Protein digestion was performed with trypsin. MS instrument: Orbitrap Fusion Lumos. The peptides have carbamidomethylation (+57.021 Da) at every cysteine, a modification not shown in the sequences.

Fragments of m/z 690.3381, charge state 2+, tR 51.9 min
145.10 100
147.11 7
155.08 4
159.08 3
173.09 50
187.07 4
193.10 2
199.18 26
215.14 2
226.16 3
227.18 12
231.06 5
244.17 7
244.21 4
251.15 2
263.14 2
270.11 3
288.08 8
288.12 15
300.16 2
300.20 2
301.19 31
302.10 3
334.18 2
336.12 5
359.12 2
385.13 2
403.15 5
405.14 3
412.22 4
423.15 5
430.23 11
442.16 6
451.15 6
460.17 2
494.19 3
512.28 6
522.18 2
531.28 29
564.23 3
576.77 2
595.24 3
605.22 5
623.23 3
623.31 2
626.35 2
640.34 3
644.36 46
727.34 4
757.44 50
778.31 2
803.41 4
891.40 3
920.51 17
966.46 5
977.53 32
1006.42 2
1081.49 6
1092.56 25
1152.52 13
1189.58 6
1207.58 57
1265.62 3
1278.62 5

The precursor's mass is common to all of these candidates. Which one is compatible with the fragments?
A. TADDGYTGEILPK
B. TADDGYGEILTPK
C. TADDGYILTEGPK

C, sequence TADDGYILTEGPK. Ion types: b and y; matched: 13 for A, 13 for B and 17 for C.

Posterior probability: 99%
Fragment assignments: 147.11 = y1, 244.17 = y2, 301.19 = y3, 430.23 = y4, 531.28 = y5, 644.36 = y6, 757.44 = y7, 920.51 = y8, 977.53 = y9, 1092.56 = y10, 1207.58 = y11, 1278.62 = y12, 173.09 = b2, 288.12 = b3, 403.15 = b4, 460.17 = b5, 623.23 = b6, 226.16 = y2-H2O, 412.22 = y4-H2O, 626.35 = y6-H2O, 1189.58 = y11-H2O, 155.08 = b2-H2O, 270.11 = b3-H2O, 385.13 = b4-H2O, 442.16 = b5-H2O, 605.22 = b6-H2O, 145.10 = a2, 595.24 = a6, 159.08 = internal AD-CO, 187.07 = internal AD, 215.14 = internal LT, 231.06 = internal DD, 288.08 = internal DDG, 302.10 = internal ADD, 334.18 = internal GYI, 336.12 = internal DGY, 359.12 = internal ADDG, 451.15 = internal DDGY
Probably mixed in: ILADYYQHLDK (2+, m/z 689.85): 227.18 = b2, 512.28 = y4, 640.34 = y5, 803.41 = y6, 966.46 = y7, 1081.49 = y8, 1152.52 = y9, 1265.62 = y10